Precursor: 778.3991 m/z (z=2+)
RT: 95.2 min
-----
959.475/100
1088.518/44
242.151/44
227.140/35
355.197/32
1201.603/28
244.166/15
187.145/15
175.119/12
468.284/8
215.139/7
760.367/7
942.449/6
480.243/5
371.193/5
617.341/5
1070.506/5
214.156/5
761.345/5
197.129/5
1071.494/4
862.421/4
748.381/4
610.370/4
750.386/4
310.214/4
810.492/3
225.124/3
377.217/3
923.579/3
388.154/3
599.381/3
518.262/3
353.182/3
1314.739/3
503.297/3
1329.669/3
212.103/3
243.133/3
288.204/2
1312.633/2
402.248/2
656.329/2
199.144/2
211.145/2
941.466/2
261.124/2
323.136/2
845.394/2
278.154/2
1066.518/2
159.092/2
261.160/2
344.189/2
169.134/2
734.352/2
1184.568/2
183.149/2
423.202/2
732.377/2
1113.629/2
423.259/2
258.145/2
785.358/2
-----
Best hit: (ac)-ALQIEPNMNTNIR
P(correct): 99%
Modifications: acetylation on the N-terminus
Elemental formula: C65H110N20O22S
Monoisotopic mass: 1554.7824 Da
Intensity explained: 78%
Backbone bonds with an ion: 11 of 12
Taxon: Bombyx mori
Measured neutral mass: 1554.784 Da
Stretches of unproven order: A1-L2
Annotated peaks:
* 959.48 = y8
* 1088.52 = y9
* 242.15 = internal-LQ
* 227.14 = b2
* 355.20 = b3
* 1201.60 = y10
* 175.12 = y1
* 468.28 = b4
* 215.14 = internal-IE-CO
* 942.45 = y8-NH3
* 480.24 = y8^2
* 371.19 = internal-QIE
* 617.34 = y5
* 1070.51 = y9-H2O
* 214.16 = internal-LQ-CO
* 1071.49 = y9-NH3
* 862.42 = y7
* 748.38 = y6
* 225.12 = internal-IE-H2O
* 353.18 = internal-QIE-H2O
* 503.30 = y4
* 1329.67 = y11
* 212.10 = internal-PN
* 243.13 = internal-IE
* 288.20 = y2
* 1312.63 = y11-NH3
* 402.25 = y3
* 656.33 = y11-H2O^2
* 199.14 = a2
* 941.47 = y8-H2O
* 845.39 = y7-NH3
* 1184.57 = y10-NH3
* 423.20 = y7-NH3^2

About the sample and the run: Taxonomy: Bombyx mori. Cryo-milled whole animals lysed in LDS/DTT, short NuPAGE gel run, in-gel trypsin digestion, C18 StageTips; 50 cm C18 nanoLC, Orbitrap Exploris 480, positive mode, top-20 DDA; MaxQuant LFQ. Conditions of this sample: material: whole animal; time: pupa, day 3 post-pupation; stage: pupa. Proteolytic enzyme: trypsin. How were the spectra acquired? On Orbitrap Exploris 480, using HCD.